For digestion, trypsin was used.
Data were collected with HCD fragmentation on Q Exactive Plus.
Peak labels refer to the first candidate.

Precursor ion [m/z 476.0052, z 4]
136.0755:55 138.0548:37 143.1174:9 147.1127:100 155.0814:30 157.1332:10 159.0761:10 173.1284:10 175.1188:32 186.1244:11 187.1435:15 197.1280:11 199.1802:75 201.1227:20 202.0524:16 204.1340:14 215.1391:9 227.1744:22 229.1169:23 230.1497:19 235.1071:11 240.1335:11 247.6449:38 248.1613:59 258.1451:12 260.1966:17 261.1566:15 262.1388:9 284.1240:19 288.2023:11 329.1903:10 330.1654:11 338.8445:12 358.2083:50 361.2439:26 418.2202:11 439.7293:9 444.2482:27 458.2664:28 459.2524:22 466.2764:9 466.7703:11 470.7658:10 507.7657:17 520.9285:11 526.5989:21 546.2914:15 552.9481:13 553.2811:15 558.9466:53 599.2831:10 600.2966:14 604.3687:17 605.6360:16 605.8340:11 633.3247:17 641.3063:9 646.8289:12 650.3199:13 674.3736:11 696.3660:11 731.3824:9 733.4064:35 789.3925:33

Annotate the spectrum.
  147.1127 y1
  204.1340 y2
  261.1566 y3
  358.2083 y4
  459.2524 y5
  546.2914 y6
  633.3247 y7
  646.8289 y13^2+
  696.3660 y14^2+
  789.3925 y16^2+
  526.5989 y16^3+
  558.9466 y17^3+
  227.1744 b2
  186.1244 y2-18
  199.1802 a2
  284.1240 int PGE
  329.1903 int RAT

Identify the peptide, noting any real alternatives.
LIPGEVHRATGHSSTPGGK 99%

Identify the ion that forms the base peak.
m/z: 147.1127 | Ion: y1 | Description: the last residue (K), charge 1+